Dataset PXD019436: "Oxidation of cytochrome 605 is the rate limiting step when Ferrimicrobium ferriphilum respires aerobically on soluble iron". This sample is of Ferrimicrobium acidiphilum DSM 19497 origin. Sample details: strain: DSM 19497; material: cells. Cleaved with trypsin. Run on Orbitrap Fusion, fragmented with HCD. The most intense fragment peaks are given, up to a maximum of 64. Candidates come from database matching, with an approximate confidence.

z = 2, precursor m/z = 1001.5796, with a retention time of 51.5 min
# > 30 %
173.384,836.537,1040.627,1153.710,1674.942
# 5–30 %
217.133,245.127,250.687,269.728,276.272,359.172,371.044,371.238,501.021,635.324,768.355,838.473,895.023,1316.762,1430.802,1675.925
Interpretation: LTLPFNYLGFPALALPVR - good, 90%
Modifications: none
Chemical formula: C99H152N22O22
Monoisotopic mass: 2001.1452 Da
Precursor mass error: -0.3 ppm
Explained intensity: 70%
Cleavages seen: 7 of 17
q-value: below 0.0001
From protein: Glutamyl-tRNA(Gln) amidotransferase subunit A (gatA2, A0A0D8FT49)
Location: 317-334
Protein's organism: Ferrimicrobium acidiphilum
Assignments:
mz,ion
1040.627,y10
1153.710,y11
836.537,y8
1674.942,y15
1316.762,y12
359.172,int(PFN)
1430.802,y13
245.127,int(PF)
371.238,y3
635.324,int(PFNYL)
217.133,int(PF-28)